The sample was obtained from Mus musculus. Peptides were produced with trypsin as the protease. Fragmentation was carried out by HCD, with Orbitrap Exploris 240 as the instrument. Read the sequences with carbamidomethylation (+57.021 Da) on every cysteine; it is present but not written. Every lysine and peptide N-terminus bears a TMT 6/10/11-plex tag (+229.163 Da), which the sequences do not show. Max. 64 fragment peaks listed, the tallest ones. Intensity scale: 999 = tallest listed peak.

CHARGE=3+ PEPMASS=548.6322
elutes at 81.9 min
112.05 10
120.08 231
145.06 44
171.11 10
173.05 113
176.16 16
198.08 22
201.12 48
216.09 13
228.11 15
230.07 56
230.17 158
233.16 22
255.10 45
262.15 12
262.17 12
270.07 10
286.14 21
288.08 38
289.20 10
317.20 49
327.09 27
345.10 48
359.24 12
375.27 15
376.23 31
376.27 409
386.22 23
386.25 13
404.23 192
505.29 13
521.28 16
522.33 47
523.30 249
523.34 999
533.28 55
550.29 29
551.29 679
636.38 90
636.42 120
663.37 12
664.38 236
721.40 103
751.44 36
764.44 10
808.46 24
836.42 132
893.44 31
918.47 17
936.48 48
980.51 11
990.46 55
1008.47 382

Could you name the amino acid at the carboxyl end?
That is lysine (K).

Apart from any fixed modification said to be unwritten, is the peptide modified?
None to report.

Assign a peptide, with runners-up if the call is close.
1. SSFIGDGDIFK, almost certain

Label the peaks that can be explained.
{"376.27": "y1", "523.34": "y2", "262.17": "y2^2+", "636.42": "y3", "751.44": "y4", "808.46": "y5", "980.51": "y7", "317.20": "b1", "404.23": "b2", "551.29": "b3", "664.38": "b4", "721.40": "b5", "836.42": "b6", "893.44": "b7", "1008.47": "b8", "359.24": "y1-NH3", "386.22": "b2-H2O", "533.28": "b3-H2O", "990.46": "b8-H2O", "289.20": "a1", "376.23": "a2", "523.30": "a3", "636.38": "a4", "145.06": "internal GD-CO", "171.11": "internal IG", "173.05": "internal GD", "230.07": "internal GDG", "286.14": "internal IGD", "288.08": "internal DGD", "345.10": "internal GDGD", "120.08": "immonium F", "230.17": "whole tag"}

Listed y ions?
y1, y2, y3, y4, y5 and y7.

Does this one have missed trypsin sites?
The peptide contains none.